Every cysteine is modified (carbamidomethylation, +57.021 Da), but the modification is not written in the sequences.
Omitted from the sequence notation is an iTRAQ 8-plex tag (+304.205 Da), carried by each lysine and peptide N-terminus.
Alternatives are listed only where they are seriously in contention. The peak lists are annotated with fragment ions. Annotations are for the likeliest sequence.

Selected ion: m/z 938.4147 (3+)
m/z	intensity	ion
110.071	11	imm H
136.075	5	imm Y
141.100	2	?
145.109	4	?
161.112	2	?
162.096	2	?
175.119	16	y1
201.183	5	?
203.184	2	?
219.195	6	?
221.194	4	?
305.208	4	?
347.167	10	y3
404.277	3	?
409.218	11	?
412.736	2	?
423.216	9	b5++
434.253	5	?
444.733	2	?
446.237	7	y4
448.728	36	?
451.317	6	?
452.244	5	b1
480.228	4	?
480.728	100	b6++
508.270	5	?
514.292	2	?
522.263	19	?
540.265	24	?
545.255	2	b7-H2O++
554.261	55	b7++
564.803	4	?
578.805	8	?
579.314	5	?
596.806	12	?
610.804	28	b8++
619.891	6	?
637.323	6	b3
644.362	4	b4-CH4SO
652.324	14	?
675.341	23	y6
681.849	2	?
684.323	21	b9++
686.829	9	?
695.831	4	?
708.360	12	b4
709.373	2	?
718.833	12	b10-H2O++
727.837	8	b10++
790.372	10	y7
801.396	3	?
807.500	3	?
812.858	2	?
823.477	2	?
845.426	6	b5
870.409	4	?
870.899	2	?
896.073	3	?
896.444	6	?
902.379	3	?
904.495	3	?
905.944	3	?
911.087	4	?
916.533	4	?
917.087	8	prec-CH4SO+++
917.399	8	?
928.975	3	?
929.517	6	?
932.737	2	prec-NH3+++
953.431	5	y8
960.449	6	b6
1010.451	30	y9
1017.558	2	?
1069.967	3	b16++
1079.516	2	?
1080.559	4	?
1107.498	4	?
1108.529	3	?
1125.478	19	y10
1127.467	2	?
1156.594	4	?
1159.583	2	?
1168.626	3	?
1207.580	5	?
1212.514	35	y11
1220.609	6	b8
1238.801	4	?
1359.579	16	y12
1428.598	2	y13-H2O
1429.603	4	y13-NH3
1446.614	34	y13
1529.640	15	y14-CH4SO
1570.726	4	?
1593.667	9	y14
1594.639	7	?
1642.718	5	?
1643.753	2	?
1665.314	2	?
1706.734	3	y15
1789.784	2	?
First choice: M[Oxidation]ANAHDFIM[Oxidation]SFSDGYDTQVGDR (very strong)
Modified residues: oxidation on M1 and oxidation on M9; Molecular formula: C112[13C]7H177N32[15N]O42S2; Calculated mass: 2812.2375 Da; Precursor error: -5.4 ppm; Intensity explained: 62%; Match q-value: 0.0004; From protein: ABC transporter (PHATRDRAFT_21548, B7G341); Location: 546-567; Species: Phaeodactylum tricornutum; Neutral mass: 2812.222 Da

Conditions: The analysed material came from Phaeodactylum tricornutum. Recorded for this sample: material: cells. The digesting enzyme was trypsin. Measurements were performed with LTQ Orbitrap Velos as the instrument.